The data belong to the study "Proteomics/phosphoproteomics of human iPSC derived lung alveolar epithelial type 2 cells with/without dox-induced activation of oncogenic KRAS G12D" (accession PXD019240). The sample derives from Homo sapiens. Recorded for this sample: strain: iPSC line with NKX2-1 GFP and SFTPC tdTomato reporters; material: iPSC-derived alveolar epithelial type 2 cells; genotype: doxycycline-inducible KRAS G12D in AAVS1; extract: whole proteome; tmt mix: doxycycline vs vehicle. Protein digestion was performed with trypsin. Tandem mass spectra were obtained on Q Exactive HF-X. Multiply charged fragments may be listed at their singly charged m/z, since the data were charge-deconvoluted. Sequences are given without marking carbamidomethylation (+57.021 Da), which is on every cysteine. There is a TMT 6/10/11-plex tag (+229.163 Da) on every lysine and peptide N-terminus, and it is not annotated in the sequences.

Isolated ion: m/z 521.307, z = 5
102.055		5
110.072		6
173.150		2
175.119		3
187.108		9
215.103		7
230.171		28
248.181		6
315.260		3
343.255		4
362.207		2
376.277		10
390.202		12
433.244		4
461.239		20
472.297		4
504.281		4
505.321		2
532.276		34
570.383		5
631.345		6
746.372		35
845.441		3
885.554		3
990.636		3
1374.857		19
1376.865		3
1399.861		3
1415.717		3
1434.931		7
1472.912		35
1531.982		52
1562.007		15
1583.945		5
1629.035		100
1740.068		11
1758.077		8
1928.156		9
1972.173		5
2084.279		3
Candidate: CAAVDVEPPSKQKEK
ID confidence: 0.99
PTMs: only the fixed ones
Taxon: Homo sapiens
Precursor neutral mass: 2601.499 Da
What each peak is: y8 1629.035, y7 1531.982, b5 746.372, b3 532.276, intact tag 230.171, b2 461.239, b1 390.202, y9-18 1740.068, y1 376.277, internal VD-28 187.108, y9 1758.077, y6 1434.931, internal VD 215.103, b4 631.345, y11 1972.173, imm E 102.055, a2 433.244, a3 504.281, b6 845.441, y4 990.636, a1 362.207, y2 505.321